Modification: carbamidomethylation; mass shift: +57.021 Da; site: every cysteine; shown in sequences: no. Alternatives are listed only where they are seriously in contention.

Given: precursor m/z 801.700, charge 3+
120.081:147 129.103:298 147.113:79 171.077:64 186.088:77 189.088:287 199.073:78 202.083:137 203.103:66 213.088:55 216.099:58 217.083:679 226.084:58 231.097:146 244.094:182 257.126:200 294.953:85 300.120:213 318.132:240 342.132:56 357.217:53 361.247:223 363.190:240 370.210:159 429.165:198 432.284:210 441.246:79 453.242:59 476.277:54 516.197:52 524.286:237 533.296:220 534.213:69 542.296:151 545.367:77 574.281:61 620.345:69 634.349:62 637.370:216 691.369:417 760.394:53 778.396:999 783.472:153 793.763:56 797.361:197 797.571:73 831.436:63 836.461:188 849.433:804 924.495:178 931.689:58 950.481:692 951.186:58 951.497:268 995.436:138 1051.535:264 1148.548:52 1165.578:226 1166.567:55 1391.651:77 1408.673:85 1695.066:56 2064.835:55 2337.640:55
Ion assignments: {"y1+ +K": 147.11, "y3+ +SE": 363.19, "y4+ +L": 476.28, "y5+ +G": 533.30, "y6+ +T": 634.35, "y7+ +G": 691.37, "y8+ +S": 778.40, "y9+ +A": 849.43, "y10+ +T": 950.48, "y11+ +T": 1051.54, "y12+ +N": 1165.58, "y14+ +NE": 1408.67, "b2+ +SE": 217.08, "b3+ +T": 318.13, "b5+ +ES": 534.21, "b9+": 995.44, "y1-H2O+": 129.10, "y8-H2O+": 760.39, "y9-H2O+": 831.44, "y12-NH3+": 1148.55, "y12-H2O++": 574.28, "y14-NH3+": 1391.65, "b2-H2O+": 199.07, "b3-H2O+": 300.12, "b4-H2O+": 429.17, "b5-H2O+": 516.20, "a2+": 189.09, "internal-TT": 203.10, "internal-ET-H2O": 213.09, "internal-NT": 216.10, "internal-NE-H2O": 226.08, "internal-ET": 231.10, "internal-NE": 244.09, "F immonium": 120.08}
Best hit: SETESSFNINENTTASGTGLSEK
Confidence: 99%
PTMs: none
Molecular formula: C97H155N27O44
Calculated monoisotopic mass: 2402.0721 Da
Bonds covered: 15 of 22
Source protein: mRNA cap guanine-N(7) methyltransferase (RNMT, O43148)
Taxon: Homo sapiens
Residues whose order the peaks leave open: S1-E2, E4-S5, S6-I9, N10-E11, S21-E22

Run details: This sample is of Homo sapiens origin. Fragmentation was carried out by HCD.